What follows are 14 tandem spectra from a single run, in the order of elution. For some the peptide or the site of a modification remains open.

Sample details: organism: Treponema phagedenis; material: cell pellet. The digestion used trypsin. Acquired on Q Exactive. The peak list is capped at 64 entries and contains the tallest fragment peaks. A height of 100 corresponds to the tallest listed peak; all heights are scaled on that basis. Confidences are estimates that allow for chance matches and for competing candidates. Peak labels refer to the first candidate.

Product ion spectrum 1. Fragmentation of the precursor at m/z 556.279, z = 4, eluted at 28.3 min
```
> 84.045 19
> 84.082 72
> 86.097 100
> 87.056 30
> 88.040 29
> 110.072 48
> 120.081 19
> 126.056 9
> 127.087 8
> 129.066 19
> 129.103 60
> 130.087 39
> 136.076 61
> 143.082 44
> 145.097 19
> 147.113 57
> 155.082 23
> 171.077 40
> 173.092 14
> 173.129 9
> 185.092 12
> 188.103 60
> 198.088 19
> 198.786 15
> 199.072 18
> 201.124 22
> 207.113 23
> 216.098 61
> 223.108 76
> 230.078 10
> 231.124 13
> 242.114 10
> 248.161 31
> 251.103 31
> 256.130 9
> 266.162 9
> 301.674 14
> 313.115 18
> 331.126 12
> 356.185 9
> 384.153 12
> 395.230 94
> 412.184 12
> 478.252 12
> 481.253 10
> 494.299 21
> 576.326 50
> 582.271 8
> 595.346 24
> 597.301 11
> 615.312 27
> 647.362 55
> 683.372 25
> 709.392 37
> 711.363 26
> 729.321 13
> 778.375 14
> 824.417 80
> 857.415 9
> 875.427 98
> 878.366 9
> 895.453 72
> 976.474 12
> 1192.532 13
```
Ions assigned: y(1) 147.113 | y(4) 478.252 | y(5) 615.312 | y(6) 778.375 | y(7) 875.427 | y(8) 976.474 | b(2) 266.162 | b(6) 711.363 | b(6)(2+) 356.185 | y(1)-18 129.103 | y(1)-17 130.087 | y(5)-18 597.301 | y(7)-18 857.415 | b(5)-64 576.326 | b(6)-64 647.362 | a(6) 683.372 | internal PYHTTE 729.321 | imm. E-18 84.045 | imm. K-17 84.082 | imm. L/I 86.097 | imm. H 110.072 | imm. Y 136.076
Leading candidate: KHVQM(ox)AISYATTPYHTTEK, 90%
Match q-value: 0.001; Stretches of unproven order: K1-H2, V3-A6, I7-T11, T16-E18

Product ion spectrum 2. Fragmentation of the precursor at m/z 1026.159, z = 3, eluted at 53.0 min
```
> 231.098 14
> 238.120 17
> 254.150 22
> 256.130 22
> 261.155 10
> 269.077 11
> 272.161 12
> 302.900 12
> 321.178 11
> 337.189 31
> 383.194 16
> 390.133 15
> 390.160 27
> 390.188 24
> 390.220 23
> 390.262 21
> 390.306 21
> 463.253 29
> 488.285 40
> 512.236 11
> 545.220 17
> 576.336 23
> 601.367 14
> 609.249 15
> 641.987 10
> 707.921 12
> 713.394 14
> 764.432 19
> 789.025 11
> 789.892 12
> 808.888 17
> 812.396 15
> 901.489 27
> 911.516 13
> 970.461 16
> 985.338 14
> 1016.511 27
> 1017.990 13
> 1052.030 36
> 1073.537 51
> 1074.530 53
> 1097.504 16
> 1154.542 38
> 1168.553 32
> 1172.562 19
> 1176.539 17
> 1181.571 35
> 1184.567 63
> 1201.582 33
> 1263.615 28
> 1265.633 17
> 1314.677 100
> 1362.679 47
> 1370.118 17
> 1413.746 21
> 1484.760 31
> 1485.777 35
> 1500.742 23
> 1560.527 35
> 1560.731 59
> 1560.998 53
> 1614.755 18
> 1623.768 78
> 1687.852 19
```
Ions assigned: y(3) 321.178 | y(5) 463.253 | y(6) 576.336 | y(7) 713.394 | y(12) 1263.615 | y(13) 1362.679 | y(15) 1614.755 | y(18)(2+) 1017.990 | b(21)(2+) 1097.504 | b(13)-17 1172.562
Leading candidate: GIPASVSNSAGTFIC(cam)N(deam)HVC(cam)YGVAHLAASSK, 50%; or GIPASVSN(deam)SAGTFIC(cam)NHVC(cam)YGVAHLAASSK, 25%; or something unlisted, 25%
Localization is not certain.

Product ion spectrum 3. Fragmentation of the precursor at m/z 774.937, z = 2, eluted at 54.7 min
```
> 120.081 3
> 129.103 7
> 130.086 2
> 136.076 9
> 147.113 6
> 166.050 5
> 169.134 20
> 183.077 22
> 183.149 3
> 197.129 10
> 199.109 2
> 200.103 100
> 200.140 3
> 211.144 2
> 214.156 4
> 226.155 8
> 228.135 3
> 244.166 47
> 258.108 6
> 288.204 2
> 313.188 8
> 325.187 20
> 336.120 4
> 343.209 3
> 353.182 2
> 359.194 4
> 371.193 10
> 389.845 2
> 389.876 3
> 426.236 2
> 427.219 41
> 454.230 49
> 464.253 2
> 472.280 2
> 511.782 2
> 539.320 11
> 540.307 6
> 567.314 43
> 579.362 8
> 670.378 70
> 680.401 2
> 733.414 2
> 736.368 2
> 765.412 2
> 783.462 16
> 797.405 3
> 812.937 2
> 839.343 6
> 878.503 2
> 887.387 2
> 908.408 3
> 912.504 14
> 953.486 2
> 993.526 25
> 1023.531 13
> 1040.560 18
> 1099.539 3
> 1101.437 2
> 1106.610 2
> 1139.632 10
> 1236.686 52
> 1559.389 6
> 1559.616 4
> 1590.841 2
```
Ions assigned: -
Leading candidate: not identified

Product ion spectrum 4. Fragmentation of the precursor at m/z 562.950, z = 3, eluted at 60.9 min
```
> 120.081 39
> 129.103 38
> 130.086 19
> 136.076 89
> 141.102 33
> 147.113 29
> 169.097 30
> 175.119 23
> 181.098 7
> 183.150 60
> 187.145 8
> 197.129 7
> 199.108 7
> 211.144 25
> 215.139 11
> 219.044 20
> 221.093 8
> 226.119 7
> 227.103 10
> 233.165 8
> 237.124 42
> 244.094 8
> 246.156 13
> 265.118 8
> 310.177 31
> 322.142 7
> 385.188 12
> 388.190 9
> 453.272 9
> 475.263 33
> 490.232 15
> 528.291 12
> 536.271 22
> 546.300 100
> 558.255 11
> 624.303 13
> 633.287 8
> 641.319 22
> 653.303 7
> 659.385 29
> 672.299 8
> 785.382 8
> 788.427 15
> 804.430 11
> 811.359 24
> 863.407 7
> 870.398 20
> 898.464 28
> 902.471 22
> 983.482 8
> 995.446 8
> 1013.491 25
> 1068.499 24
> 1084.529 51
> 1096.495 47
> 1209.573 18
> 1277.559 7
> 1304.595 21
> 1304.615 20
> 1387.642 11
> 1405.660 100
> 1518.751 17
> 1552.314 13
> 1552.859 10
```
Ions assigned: y(1) 147.113 | y(2) 310.177 | y(4) 558.255 | y(5) 672.299 | y(6) 785.382 | y(7) 898.464 | y(8) 1013.491 | y(9) 1084.529 | y(10)(2+) 624.303 | y(11) 1304.615 | y(12) 1405.660 | y(13) 1518.751 | b(2) 169.097 | b(9) 902.471 | y(1)-18 129.103 | y(1)-17 130.086 | y(12)-18 1387.642 | a(2) 141.102 | internal TGY 322.142 | imm. Y 136.076
Leading candidate: APITGYADLLNPEYK + a sodium ion in place of a proton (+21.982 Da) (site open), 90%

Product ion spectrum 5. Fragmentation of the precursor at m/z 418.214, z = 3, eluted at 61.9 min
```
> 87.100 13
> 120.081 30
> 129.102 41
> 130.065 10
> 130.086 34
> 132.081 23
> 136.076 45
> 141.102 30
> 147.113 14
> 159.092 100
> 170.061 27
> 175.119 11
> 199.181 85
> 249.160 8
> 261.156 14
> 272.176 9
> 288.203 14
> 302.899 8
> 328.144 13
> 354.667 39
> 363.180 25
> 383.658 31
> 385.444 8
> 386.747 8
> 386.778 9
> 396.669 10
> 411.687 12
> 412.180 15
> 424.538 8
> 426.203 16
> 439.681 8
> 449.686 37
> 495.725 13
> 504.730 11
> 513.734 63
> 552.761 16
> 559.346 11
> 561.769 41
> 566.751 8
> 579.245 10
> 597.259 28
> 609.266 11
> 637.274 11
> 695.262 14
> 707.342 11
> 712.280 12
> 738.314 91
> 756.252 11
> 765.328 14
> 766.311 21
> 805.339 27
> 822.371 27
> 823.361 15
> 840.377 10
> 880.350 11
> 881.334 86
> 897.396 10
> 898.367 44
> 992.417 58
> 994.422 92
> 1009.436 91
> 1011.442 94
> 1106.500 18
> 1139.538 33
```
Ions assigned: y(1) 147.113 | y(2) 261.156 | y(6)(2+) 363.180 | y(7) 840.377 | y(8)(2+) 513.734 | y(9) 1139.538 | b(6) 766.311 | y(1)-18 129.102 | y(1)-17 130.086 | y(6)-18 707.342 | y(6)-17(2+) 354.667 | y(7)-18 822.371 | y(7)-17 823.361 | y(7)-18(2+) 411.687 | y(7)-17(2+) 412.180 | y(8)-17 1009.436 | y(8)-18(2+) 504.730 | y(9)-17(2+) 561.769 | a(2) 199.181 | a(6) 738.314 | imm. W 159.092
Leading candidate: LIWDAEILNK with a calcium ion in place of two protons (+37.947 Da) (unlocalised), 90%

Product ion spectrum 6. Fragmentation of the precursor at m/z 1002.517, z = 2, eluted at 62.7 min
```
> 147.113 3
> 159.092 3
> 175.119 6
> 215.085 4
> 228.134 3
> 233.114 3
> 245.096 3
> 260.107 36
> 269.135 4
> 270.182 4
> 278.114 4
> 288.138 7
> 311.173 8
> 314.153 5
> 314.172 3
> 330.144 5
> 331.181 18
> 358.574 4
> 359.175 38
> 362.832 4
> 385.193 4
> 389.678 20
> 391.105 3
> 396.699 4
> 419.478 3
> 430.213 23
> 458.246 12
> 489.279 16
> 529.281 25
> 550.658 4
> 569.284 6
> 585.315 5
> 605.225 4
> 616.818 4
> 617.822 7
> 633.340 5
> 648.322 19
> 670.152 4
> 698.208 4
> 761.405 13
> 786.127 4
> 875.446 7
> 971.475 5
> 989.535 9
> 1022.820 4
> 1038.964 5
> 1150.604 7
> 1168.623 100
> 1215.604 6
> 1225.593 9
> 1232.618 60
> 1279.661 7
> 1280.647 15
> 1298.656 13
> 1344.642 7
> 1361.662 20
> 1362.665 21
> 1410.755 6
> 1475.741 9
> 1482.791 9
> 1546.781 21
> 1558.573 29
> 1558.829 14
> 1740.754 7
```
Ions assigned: y(1) 147.113 | y(6) 648.322 | y(7) 761.405 | y(8) 875.446 | y(11) 1232.618 | y(11)(2+) 616.818 | y(12) 1361.662 | b(3) 260.107 | b(4) 359.175 | b(5) 458.246 | b(6) 529.281 | y(11)-64 1168.623 | y(11)-17 1215.604 | y(12)-17 1344.642 | y(13)-64 1410.755 | b(12)-17 1225.593 | a(4) 331.181 | internal VVA 270.182 | internal GMV 288.138 | internal AIE 314.172 | y(12) M+1 1362.665
Leading candidate: AGMVVAIEPM(ox)INLGTDEVK picked at isotope +1, 99%
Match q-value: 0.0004; Stretches of unproven order: A1-M3, P9-I11, G14-V18

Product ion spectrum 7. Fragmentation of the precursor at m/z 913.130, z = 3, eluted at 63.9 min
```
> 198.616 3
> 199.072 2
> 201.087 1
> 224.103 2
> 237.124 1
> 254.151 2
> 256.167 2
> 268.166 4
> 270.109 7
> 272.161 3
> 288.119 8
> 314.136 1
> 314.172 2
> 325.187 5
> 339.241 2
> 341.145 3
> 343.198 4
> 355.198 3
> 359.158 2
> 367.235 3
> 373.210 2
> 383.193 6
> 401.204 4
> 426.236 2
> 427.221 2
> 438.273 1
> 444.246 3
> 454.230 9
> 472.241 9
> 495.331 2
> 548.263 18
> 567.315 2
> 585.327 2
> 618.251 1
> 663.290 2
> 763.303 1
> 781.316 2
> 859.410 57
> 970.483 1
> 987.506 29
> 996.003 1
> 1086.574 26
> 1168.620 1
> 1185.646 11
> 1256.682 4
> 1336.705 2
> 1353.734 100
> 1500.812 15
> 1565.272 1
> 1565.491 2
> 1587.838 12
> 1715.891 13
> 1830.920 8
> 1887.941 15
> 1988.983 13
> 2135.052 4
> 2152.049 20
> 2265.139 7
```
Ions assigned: y(5) 548.263 | y(6) 663.290 | y(8) 859.410 | y(9) 987.506 | y(10) 1086.574 | y(11) 1185.646 | y(12) 1256.682 | y(13) 1353.734 | y(14) 1500.812 | y(15) 1587.838 | y(17) 1715.891 | y(18) 1830.920 | y(19) 1887.941 | y(20) 1988.983 | y(21) 2152.049 | y(22) 2265.139 | b(3) 288.119 | b(4) 401.204 | b(5) 472.241 | b(6) 585.327 | y(9)-17 970.483 | y(11)-17 1168.620 | y(13)-17 1336.705 | b(2)-18 199.072 | b(3)-18 270.109 | b(4)-18 383.193 | b(5)-18 454.230 | b(6)-18 567.315 | a(4) 373.210 | a(5) 444.246 | internal SAL-18 254.151 | internal ALA 256.167 | internal PAV 268.166 | internal SAL 272.161 | internal SALA 343.198 | internal PAVV 367.235 | internal PAVVK 495.331
Leading candidate: ESALAIYTGN(deam)GASFPAVVKPVDNMGAR picked at isotope +1, 90%
Stretches of unproven order: E1-A3, G11-A12, P20-V21, N23-R27

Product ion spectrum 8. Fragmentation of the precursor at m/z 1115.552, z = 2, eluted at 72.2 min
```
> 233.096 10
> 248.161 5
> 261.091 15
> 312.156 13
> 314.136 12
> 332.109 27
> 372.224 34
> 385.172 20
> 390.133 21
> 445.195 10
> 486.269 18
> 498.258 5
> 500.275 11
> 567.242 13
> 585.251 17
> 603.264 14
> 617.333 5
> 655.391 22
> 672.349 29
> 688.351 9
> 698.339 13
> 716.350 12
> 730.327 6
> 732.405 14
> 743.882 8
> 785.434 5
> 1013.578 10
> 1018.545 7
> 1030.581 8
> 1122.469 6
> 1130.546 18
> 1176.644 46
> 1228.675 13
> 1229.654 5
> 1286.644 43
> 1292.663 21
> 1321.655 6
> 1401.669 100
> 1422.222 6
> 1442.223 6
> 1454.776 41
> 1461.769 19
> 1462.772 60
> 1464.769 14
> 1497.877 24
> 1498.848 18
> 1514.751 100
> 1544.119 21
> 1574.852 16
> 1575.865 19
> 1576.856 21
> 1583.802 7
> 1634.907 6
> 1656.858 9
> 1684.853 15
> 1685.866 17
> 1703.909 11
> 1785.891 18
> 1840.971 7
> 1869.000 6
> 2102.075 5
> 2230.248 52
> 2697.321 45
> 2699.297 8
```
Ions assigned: y(3) 372.224 | y(4) 486.269 | y(5) 672.349 | y(6) 785.434 | y(9) 1130.546 | y(11) 1286.644 | y(12) 1401.669 | y(13) 1514.751 | y(15) 1684.853 | y(16) 1785.891 | b(3) 332.109 | b(4) 445.195 | b(6) 603.264 | b(7) 716.350 | b(6)-18 585.251 | b(7)-18 698.339 | a(7) 688.351 | y(15) M+1 1685.866
Leading candidate: SEDLTGILN(deam)GVDTEIWNPQK, 99%
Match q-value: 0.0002; Stretches of unproven order: S1-D3, G10-V11, D12-E14, P18-K20

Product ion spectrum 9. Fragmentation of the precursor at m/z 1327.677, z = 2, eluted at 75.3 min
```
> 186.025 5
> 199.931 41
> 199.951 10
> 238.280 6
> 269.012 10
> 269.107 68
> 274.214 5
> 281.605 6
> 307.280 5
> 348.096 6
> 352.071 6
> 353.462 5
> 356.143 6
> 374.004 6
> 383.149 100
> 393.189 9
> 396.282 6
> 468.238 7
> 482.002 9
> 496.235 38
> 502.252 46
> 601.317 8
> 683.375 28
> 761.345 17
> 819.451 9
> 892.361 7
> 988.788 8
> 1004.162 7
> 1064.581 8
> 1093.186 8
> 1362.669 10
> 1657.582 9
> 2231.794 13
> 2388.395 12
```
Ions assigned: y(4) 502.252 | y(5) 601.317 | b(2) 269.107 | b(3) 383.149 | b(4) 496.235 | b(7) 819.451 | a(4) 468.238 | internal PEE 356.143
Leading candidate: MHNIPLIM(ox)VDIPFSNTVDVPEEK, 50%; or MHNIPLIMIDIPFSNTVDVPEEK picked at isotope +2, 30%; or something unlisted, 20%
The fragments do not clearly separate these candidates.

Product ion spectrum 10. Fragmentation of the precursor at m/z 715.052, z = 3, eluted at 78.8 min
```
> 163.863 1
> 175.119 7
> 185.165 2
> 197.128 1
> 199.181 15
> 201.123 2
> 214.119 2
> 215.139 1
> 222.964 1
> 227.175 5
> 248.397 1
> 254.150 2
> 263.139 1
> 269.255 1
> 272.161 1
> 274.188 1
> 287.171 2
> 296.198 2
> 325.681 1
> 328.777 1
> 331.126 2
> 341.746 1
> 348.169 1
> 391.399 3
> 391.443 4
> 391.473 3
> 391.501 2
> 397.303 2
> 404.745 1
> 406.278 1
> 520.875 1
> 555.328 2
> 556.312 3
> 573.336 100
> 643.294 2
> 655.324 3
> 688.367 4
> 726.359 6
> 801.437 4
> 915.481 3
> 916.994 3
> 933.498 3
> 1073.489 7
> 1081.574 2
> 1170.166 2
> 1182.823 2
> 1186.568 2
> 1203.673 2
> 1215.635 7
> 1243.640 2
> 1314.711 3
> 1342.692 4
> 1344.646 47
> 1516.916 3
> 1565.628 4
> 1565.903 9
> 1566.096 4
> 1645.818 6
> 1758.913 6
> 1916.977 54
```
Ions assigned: y(1) 175.119 | y(5) 573.336 | y(5)(2+) 287.171 | y(6) 688.367 | y(7) 801.437 | y(14) 1645.818 | y(15) 1758.913 | y(16)(2+) 915.481 | y(17) 1916.977 | b(2) 227.175 | b(9) 933.498 | b(11) 1243.640 | b(12) 1342.692 | y(5)-18 555.328 | y(5)-17 556.312 | y(11)-17 1344.646 | b(3)-18 296.198 | a(2) 199.181 | a(11) 1215.635 | a(12) 1314.711 | internal IT-18 197.128 | internal IS 201.123 | internal IT 215.139 | internal ISA-18 254.150 | internal YV 263.139 | internal ISA 272.161
Leading candidate: LISALGINEFYVLDPSITR and a sodium ion in place of a proton (+21.982 Da), position not fixed by the fragments, 90%

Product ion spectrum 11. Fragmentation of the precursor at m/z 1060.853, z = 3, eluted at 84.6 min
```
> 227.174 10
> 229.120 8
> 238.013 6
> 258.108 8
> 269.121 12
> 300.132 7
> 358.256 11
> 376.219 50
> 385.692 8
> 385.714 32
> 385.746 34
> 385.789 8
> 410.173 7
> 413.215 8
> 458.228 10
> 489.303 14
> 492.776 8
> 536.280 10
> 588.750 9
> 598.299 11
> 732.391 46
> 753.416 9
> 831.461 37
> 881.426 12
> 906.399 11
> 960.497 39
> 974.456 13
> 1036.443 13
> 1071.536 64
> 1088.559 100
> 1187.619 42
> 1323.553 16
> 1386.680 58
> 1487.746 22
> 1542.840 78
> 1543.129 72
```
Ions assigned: y(3) 376.219 | y(4) 489.303 | y(6) 732.391 | y(7) 831.461 | y(8) 960.497 | y(9) 1088.559 | y(10) 1187.619 | b(2) 227.174 | y(9)-17 1071.536 | internal EV 229.120 | internal QE 258.108 | internal NNA 300.132 | internal INNA 413.215 | internal NEIT 458.228
Leading candidate: LITDSMDEM(ox)ASGAIQINNAVQEVNEITQK picked at isotope +2, 35%; or LITDSM(ox)DEMASGAIQINNAVQEVNEITQK picked at isotope +2, 35%; or LITDSM(ox)DEMASGAIQIN(deam)NAVQEVNEITQK picked at isotope +1, 10%; or LITDSM(ox)DEMASGAIQINN(deam)AVQEVNEITQK picked at isotope +1, 10%

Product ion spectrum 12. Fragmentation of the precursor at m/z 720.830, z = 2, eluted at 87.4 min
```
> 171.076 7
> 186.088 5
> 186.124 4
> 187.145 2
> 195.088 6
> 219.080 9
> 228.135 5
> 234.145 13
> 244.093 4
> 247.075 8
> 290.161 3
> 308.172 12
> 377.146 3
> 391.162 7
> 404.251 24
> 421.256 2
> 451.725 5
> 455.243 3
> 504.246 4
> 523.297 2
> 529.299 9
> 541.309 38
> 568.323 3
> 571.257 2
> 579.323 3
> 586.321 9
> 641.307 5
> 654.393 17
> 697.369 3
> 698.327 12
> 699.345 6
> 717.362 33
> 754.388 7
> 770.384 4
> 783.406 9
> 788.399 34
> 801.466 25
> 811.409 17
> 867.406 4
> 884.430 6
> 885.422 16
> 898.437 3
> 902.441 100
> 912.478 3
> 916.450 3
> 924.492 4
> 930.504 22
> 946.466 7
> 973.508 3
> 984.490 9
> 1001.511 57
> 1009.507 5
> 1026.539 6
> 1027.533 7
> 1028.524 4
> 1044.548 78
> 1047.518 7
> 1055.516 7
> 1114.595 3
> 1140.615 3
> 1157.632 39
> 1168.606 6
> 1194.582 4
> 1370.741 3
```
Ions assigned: -
Leading candidate: no reliable match

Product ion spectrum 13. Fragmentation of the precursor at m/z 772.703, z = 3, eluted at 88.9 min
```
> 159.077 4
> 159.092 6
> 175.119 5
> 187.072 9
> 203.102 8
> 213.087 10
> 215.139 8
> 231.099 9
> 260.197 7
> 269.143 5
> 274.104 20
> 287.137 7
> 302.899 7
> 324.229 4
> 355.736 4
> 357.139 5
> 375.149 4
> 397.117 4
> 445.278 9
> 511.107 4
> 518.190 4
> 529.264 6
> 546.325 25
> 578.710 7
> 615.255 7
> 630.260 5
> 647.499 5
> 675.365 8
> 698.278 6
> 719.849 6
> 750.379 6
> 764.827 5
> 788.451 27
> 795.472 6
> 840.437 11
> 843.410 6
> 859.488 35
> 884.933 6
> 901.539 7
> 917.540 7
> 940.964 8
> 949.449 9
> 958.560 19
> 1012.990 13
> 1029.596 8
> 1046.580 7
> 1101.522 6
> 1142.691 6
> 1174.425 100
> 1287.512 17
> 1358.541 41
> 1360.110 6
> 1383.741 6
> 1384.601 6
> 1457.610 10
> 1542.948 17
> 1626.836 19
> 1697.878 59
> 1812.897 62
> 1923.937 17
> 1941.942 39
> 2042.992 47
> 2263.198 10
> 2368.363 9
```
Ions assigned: y(2) 260.197 | y(4) 445.278 | y(5) 546.325 | y(6) 675.365 | y(7) 788.451 | y(8) 859.488 | y(9) 958.560 | y(10) 1029.596 | y(11) 1142.691 | y(15) 1626.836 | y(16) 1697.878 | y(17) 1812.897 | y(18) 1941.942 | y(19) 2042.992 | b(3) 274.104 | b(4) 375.149 | b(11) 1174.425 | b(12) 1287.512 | b(13) 1358.541 | b(14) 1457.610 | y(16)-18(2+) 840.437 | y(18)-18 1923.937 | y(19)-18(2+) 1012.990 | b(4)-18 357.139 | internal TG 159.077 | internal GE 187.072 | internal ET-28 203.102 | internal ET-18 213.087 | internal ET 231.099 | internal TGQ 287.137
Leading candidate: SGETEDAFIADLAVALETGQIK, carrying a calcium ion in place of two protons (+37.947 Da) at an undetermined site, 90%

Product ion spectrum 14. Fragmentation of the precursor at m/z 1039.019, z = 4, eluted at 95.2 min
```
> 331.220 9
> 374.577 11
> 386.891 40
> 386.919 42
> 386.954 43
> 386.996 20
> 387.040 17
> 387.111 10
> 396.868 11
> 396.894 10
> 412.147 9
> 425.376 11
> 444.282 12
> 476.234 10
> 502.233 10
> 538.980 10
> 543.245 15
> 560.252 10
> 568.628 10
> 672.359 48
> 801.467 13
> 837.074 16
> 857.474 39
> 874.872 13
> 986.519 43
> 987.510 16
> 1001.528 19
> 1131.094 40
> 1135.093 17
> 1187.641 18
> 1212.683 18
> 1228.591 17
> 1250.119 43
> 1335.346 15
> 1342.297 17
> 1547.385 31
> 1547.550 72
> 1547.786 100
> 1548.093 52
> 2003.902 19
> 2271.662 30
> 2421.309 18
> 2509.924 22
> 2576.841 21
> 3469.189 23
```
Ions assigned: y(4) 476.234 | y(6) 672.359 | y(8) 857.474 | y(9) 986.519 | y(11) 1212.683 | y(18)(2+) 1001.528 | y(21)(2+) 1131.094 | y(22)(2+) 1187.641 | b(5) 543.245 | b(4)-18 412.147
Leading candidate: EENGIIQEASFLGTGC(cam)AISTASTN(deam)MLIELIEGKPVEEAK picked at isotope +2, 60%; or something unlisted, 40%